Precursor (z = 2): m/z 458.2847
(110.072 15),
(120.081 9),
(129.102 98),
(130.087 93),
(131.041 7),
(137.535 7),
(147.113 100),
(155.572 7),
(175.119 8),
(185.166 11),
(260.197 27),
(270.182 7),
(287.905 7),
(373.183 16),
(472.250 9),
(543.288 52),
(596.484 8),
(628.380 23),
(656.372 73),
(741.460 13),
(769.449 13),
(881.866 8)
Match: RTDVALLK
Conf.: very strong
Monoisotopic mass: 914.5549 Da
Precursor mass error: -0.1 ppm
Share of listed intensity explained: 80%
Bonds covered: 5 of 7
From protein: Probable periplasmic serine endoprotease DegP-like (H16_A2560, Q0K8M8)
Organism: Cupriavidus necator
Order taken from the database: R1-D3
Annotated peaks:
129.102 y1-H2O
130.087 y1-NH3
147.113 y1
260.197 y2
373.183 b3
472.250 b4
543.288 b5
628.380 a6
656.372 b6

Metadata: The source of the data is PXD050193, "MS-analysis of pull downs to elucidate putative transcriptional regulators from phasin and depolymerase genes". The sample derives from Cupriavidus necator H16. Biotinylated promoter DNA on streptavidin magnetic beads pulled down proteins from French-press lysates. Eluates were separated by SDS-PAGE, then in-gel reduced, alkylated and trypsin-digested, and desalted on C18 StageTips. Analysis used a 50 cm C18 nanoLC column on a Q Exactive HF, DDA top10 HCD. Sample conditions: strain: Re2058/pCB113 (derived from H16); material: promoter pull-down eluate from crude protein extract; medium: mineral salts medium with canola oil and urea; treatment: promoter DNA pull-down. The digestion used trypsin. These spectra were measured on Q Exactive HF. Processing: isotope clusters collapsed and converted to charge 1; other peaks left as measured.